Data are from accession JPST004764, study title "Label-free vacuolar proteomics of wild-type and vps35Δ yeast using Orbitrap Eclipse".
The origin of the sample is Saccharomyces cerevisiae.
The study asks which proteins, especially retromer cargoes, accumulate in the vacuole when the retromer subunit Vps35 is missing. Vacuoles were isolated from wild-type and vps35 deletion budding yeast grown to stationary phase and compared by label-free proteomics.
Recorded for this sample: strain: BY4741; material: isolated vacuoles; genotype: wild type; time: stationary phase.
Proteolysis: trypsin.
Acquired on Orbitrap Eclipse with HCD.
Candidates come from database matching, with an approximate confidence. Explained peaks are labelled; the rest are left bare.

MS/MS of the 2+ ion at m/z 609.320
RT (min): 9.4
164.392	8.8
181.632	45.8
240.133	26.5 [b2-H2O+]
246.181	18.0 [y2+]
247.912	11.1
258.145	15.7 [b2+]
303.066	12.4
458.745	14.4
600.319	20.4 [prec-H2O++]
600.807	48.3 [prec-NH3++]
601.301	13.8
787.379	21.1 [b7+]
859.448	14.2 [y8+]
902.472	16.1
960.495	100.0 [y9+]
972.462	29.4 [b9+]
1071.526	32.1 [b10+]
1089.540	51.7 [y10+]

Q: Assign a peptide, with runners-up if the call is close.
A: {"KETGEELGQVK": 0.99}

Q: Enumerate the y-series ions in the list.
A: y2, y8, y9 and y10.